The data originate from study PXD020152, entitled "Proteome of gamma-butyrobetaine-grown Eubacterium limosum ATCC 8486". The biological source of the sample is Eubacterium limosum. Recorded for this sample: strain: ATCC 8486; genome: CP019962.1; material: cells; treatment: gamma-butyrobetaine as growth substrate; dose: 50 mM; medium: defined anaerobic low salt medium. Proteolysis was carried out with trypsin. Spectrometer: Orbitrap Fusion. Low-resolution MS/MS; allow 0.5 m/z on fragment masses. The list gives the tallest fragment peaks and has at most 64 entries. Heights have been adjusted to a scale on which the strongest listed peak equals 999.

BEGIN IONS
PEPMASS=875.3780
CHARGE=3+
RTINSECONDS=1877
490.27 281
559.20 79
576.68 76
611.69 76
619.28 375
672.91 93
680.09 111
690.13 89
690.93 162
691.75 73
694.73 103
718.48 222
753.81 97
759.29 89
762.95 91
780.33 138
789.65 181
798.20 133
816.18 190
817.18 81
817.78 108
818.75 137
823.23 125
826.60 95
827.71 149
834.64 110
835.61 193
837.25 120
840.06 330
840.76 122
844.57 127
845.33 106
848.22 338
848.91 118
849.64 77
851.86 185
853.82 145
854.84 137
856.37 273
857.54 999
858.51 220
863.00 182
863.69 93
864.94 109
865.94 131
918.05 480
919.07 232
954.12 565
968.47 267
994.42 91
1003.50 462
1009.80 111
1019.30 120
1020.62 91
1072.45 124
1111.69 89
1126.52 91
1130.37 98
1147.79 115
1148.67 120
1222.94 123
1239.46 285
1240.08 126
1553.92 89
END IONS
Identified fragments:
m/z 490.27: y4
m/z 619.28: y5
m/z 718.48: y6
m/z 753.81: b13++
m/z 780.33: b14-H2O++
m/z 789.65: b14++ or y7
m/z 853.82: b15++ or y15++
m/z 954.12: b17++
m/z 968.47: y17++
m/z 994.42: b18-H2O++
m/z 1003.50: b18++
m/z 1019.30: b9
m/z 1130.37: b10-H2O
Top hit: EEATEEQTTEEQTAEEAVEDVEK
Match confidence: 90%
Mass error: -0.9 ppm
Explained intensity: 27%
Bond coverage: 6 of 22
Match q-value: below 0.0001
From protein: Protein GrpE (grpE, A0AAC9QU23)
Position in protein: 17-39
Species: Eubacterium limosum